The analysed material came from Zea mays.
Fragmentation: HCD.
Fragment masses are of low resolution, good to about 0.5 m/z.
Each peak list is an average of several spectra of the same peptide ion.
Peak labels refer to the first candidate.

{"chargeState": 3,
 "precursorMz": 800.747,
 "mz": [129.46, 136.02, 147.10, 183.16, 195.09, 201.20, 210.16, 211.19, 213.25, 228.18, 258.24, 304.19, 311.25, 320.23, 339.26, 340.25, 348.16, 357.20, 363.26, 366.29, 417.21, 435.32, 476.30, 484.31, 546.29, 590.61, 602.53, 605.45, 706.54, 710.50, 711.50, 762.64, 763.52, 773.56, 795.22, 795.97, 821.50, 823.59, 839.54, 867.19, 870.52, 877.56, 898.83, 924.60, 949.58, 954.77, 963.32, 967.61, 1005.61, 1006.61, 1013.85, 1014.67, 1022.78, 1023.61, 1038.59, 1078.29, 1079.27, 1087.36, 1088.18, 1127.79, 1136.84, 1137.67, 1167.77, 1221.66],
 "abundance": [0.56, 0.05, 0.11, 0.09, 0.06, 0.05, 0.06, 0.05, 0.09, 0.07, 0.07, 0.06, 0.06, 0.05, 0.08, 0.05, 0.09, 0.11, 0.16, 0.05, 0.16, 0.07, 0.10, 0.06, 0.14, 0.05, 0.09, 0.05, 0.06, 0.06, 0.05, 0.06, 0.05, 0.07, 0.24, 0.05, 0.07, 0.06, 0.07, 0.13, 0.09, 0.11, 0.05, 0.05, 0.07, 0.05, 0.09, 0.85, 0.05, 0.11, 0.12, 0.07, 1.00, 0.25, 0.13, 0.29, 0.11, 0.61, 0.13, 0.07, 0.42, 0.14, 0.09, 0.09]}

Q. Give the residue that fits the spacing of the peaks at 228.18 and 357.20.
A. For a gap of 129.02, the match is glutamate (E), with residue mass 129.04.

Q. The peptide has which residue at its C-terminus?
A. Lysine, written K.

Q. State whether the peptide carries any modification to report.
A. No, nothing to report.

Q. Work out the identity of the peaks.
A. {"1022.78": "y18²⁺", "1087.36": "y19²⁺", "1136.84": "y20²⁺", "1078.29": "y19-H2O²⁺", "795.22": "precursor-H2O³⁺", "363.26": "y3", "1038.59": "a9", "867.19": "y15²⁺", "877.56": "y8", "357.20": "b3", "147.10": "y1", "1006.61": "y9", "476.30": "y4", "963.32": "b17²⁺", "1221.66": "y11", "602.53": "y11-H2O²⁺", "339.26": "b3-H2O", "258.24": "y2-H2O", "228.18": "b2", "210.16": "b2-H2O", "706.54": "y6", "762.64": "b13²⁺", "898.83": "b16²⁺", "605.45": "y5", "590.61": "b10²⁺", "924.60": "y16²⁺"}

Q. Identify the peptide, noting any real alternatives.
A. KVEPVDRLEISQENGTELSEK, probability 99%